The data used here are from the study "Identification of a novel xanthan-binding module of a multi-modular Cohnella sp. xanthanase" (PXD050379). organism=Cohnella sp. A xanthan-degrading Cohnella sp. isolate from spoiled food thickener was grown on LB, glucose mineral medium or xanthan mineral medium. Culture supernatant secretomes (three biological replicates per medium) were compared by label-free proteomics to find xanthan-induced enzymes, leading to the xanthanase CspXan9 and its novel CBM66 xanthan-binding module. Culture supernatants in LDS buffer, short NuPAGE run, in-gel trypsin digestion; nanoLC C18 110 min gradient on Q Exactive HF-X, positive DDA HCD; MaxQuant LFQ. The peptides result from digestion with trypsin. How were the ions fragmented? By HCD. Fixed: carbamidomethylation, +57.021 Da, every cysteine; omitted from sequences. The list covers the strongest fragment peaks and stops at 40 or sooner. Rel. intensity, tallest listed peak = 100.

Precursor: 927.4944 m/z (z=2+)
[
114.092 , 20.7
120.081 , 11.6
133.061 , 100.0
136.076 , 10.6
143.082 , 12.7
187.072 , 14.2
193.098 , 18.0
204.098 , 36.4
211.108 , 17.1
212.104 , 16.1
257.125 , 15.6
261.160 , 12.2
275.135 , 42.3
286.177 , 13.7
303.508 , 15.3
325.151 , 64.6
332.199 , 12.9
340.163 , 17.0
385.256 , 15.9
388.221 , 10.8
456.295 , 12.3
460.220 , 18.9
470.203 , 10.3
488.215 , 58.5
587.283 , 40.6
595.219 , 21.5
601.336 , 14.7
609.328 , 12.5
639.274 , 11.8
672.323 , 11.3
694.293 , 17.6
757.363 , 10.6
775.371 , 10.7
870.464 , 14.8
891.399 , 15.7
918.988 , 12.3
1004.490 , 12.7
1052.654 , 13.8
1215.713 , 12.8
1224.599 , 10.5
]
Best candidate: N[Deamidated]GLSEHYLEQLIAPLR (tentative)
Neutral mass: 1852.974 Da
Labelled peaks: 385.256 [y3]; 456.295 [y4]; 1052.654 [y9]; 1215.713 [y10]; 639.274 [b6]; 918.988 [parent-NH3++]; 136.076 [immonium Y]